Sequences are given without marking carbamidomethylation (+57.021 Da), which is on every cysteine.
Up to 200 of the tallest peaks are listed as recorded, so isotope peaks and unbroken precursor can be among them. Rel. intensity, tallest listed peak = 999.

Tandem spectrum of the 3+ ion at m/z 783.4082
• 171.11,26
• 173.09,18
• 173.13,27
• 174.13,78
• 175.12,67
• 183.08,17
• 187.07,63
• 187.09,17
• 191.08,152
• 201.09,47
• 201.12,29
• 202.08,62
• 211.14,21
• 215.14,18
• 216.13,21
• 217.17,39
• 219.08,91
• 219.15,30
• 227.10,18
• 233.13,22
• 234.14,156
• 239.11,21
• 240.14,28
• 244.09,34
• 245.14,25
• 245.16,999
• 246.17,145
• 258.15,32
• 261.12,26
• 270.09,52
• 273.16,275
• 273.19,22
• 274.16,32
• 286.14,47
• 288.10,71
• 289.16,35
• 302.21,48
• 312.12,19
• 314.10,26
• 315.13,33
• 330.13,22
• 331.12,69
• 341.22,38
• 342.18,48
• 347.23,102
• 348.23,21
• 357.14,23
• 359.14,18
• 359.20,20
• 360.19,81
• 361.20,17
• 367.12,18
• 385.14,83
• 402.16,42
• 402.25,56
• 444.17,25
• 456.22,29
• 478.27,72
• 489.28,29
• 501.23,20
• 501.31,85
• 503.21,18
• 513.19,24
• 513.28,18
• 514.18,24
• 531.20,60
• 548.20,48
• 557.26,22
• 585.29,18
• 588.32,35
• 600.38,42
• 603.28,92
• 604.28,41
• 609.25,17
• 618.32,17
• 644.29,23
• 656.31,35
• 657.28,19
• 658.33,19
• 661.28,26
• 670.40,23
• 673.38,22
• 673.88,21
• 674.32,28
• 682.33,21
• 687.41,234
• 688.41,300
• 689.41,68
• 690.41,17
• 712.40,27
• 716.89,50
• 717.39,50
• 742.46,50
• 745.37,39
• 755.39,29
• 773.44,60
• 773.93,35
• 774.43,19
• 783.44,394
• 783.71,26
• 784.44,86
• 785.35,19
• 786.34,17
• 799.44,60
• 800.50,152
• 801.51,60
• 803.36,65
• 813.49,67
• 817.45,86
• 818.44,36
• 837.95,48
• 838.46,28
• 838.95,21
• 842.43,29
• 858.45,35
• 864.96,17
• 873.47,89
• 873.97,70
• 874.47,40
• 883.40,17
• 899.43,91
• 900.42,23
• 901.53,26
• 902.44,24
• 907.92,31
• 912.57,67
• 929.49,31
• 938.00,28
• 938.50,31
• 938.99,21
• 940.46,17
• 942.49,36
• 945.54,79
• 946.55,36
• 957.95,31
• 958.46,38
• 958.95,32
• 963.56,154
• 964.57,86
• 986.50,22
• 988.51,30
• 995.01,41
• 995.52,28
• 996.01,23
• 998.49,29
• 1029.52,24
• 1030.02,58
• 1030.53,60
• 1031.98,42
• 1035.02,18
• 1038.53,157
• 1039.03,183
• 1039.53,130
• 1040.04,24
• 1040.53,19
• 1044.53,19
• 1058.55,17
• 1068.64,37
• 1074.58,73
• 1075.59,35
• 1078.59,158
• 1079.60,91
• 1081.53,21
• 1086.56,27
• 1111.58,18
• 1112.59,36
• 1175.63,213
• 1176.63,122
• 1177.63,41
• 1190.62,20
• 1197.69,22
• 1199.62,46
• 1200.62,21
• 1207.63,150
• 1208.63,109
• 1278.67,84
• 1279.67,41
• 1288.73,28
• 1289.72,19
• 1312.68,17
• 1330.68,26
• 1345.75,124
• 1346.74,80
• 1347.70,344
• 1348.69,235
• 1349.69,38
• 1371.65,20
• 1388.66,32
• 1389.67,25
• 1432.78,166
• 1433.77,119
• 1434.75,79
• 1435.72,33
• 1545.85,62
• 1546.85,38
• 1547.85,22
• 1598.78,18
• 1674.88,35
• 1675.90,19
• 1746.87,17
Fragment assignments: y2 +SK at 234.14; y3 +L at 347.23; y4 +M at 478.27; y6 +PL at 688.41; y7 +E at 817.45; y8 +K at 945.54; y9 +E at 1074.58; y10 +T at 1175.63; y10^2 at 588.32; y11 +I at 1288.73; y12 +G at 1345.75; y12^2 at 673.38; y13 +S at 1432.78; y13^2 at 716.89; y14 +L at 1545.85; y14^2 at 773.44; y15 +E at 1674.88; y15^2 at 837.95; y16^2 +A at 873.47; y17^2 +E at 938.00; y18^2 +N at 995.01; y19^2 +S at 1038.53; b2 +[+26.0157]-VF at 273.16; b3 +S at 360.19; b5 +NE at 603.28; b6 +A at 674.32; b7 +E at 803.36; y2-H2O at 216.13; y6-H2O at 670.40; y7-H2O at 799.44; y16-NH3^2 at 864.96; y17-NH3^2 at 929.49; y18-NH3^2 at 986.50; y19-H2O^2 at 1029.52; y19-NH3^2 at 1030.02; b3-H2O at 342.18; b4-H2O at 456.22; b6-H2O at 656.31; b6-NH3 at 657.28; b7-H2O at 785.35; b7-NH3 at 786.34; b8-NH3 at 899.43; a2 at 245.16; internal-GI at 171.11; internal-EA-CO at 173.09; internal-LS-CO at 173.13; internal-EA-H2O at 183.08; internal-EA at 201.09; internal-LS at 201.12; internal-SN at 202.08; internal-PL at 211.14; internal-IT at 215.14; internal-EP at 227.10; internal-EK-H2O at 240.14; internal-NE at 244.09; internal-EK at 258.15; internal-EAE-H2O at 312.12; internal-NEA at 315.13; internal-EAE at 330.13; internal-SNE at 331.12; internal-TEK at 359.20; internal-SNEA at 402.16; internal-NEAE at 444.17; a2 iso1 at 246.17; b2 iso1 at 274.16; y3 iso1 at 348.23; b3 iso1 at 361.20; b5 iso1 at 604.28; y12^2 iso1 at 673.88; y6 iso1 at 689.41; y6 iso2 at 690.41; y13^2 iso1 at 717.39; y14^2 iso1 at 773.93; y14^2 iso2 at 774.43; y15^2 iso1 at 838.46; y15^2 iso2 at 838.95; y16^2 iso1 at 873.97; y16^2 iso2 at 874.47; y17^2 iso1 at 938.50; y17^2 iso2 at 938.99; y18^2 iso1 at 995.52; y19^2 iso1 at 1039.03; y19^2 iso2 at 1039.53; y9 iso1 at 1075.59; y10 iso1 at 1176.63; y10 iso2 at 1177.63; y12 iso1 at 1346.74; y13 iso1 at 1433.77; y14 iso1 at 1546.85; y14 iso2 at 1547.85
Sequence: [+26.0157]-VFSNEAELSGITEKEPLMLSK
Confidence: 0.80
Observed mass: 2347.203 Da

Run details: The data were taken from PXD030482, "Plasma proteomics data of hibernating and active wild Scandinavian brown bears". Organism: Ursus arctos arctos. Conditions of this sample: material: blood plasma (EDTA); extract: 50K MWCO filter permeate. Cleaved with trypsin. Precursors were fragmented using HCD; instrument: Q Exactive HF.